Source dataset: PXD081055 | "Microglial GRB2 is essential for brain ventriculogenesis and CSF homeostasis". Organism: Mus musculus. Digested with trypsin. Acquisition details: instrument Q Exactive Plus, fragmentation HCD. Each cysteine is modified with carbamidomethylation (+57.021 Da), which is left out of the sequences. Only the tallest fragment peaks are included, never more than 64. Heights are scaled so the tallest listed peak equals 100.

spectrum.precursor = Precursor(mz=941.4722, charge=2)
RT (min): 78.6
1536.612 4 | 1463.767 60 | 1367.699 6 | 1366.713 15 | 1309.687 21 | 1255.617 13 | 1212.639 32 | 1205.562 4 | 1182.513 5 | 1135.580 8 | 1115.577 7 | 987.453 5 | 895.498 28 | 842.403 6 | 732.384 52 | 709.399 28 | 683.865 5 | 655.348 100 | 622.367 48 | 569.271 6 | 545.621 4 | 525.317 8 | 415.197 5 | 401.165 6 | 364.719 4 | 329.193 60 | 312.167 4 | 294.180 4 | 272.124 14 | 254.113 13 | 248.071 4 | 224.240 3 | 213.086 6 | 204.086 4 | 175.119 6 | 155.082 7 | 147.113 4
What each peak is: y1 +R (175.119), y3 +PG (329.193), y5 +PV (525.317), y6 +P (622.367), y7 +S (709.399), y9 +SV (895.498), y11 +GY (1115.577), y12 +P (1212.639), y13 +P (1309.687), y13(2+) (655.348), y14 +G (1366.713), y14(2+) (683.865), y15 +P (1463.767), y15(2+) (732.384), b10 (987.453), y3-17 (312.167), b3-18 (272.124), b4-18 (401.165), int PG (155.082), int PPV (294.180), int PPGY (415.197), int PGPPGY (569.271)
Likeliest peptide: STTEPGPPGYSVSPPVPGR (near certain)
Theoretical neutral mass: 1880.9268 Da
Matched intensity: 86%
From protein: Hepatic and glial cell adhesion molecule (Hepacam, Q640R3)
Location: 333-351
Protein's organism: Mus musculus
Neutral mass: 1880.930 Da
Stretches of unproven order: S1-E4, G9-Y10, S11-V12, P15-V16, P17-G18